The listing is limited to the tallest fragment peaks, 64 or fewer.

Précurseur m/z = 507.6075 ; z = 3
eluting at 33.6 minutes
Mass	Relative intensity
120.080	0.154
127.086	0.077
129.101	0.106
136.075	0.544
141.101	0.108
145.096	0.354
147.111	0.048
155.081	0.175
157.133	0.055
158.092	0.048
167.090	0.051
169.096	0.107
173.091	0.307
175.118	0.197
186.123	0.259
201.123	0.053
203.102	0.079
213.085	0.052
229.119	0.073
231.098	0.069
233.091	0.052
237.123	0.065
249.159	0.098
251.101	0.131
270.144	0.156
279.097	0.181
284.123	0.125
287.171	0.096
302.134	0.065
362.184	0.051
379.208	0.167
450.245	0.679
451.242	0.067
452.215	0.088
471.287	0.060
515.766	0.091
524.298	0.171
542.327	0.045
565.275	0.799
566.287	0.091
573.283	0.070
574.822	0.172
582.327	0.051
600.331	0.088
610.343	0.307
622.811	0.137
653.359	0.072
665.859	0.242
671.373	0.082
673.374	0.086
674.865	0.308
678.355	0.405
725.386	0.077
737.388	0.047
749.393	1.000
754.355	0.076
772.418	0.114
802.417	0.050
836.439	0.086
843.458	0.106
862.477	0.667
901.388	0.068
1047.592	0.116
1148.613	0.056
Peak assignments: 175.118 is y1, 379.208 is y3, 450.245 is y4, 565.275 is y5, 678.355 is y6, 749.393 is y7, 862.477 is y8, 1047.592 is y9, 524.298 is y9 2+, 574.822 is y10 2+, 610.343 is y11 2+, 674.865 is y12 2+, 725.386 is y13 2+, 173.091 is b2, 302.134 is b3, 772.418 is b7, 843.458 is b8, 158.092 is y1-NH3, 362.184 is y3-NH3, 665.859 is y12-H2O 2+, 155.081 is b2-H2O, 284.123 is b3-H2O, 145.096 is a2, 201.123 is int. ID-CO, 203.102 is int. TE-CO, 213.085 is int. TE-H2O, 229.119 is int. ID, 231.098 is int. TE, 287.171 is int. TK(cam), 120.080 is Imm-F
Top hit: ATEATK(cam)IAIDAGFR
Chance of being right: 90%
Formula: C66H109N19O22; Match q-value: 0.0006; Order not fixed by the main ion series: G12-F13

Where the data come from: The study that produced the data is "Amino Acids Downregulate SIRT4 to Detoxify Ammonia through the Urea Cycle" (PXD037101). This one is from Mus musculus. Enzymatic digestion was performed using trypsin. Spectra from Orbitrap Fusion Lumos, fragmentation method HCD.